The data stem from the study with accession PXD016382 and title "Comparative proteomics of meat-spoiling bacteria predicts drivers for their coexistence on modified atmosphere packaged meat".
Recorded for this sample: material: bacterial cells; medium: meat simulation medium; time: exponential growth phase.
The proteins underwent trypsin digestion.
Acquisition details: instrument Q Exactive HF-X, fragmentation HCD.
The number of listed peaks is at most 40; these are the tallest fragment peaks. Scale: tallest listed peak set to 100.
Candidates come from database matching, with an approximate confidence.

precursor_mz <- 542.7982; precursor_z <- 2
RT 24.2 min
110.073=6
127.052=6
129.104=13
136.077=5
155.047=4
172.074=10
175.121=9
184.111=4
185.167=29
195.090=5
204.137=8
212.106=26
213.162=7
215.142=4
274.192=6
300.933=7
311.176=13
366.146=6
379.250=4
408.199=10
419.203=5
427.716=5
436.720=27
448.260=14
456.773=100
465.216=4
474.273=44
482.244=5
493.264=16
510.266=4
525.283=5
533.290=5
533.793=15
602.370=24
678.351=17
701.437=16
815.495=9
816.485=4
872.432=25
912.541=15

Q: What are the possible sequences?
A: VIGHSQTGTGK, 99%

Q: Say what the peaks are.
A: immonium H 110.073, y1-H2O 129.104, a2 185.167, y2 204.137, b2 213.162, y9-H2O 2+ 427.716, y9 2+ 436.720, y10 2+ 493.264, precursor-H2O 2+ 533.793, y7 678.351, y9 872.432

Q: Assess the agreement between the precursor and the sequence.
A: Error +13.4 ppm vs. calculated m/z 542.7909.

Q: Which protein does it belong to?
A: DEAD-box ATP-dependent RNA helicase CshB (cshB, A0AAW9K4T5, Carnobacterium maltaromaticum), residues 43 to 53.

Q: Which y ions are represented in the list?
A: y2, y7, y9 and y10.

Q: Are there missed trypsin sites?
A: No missed sites.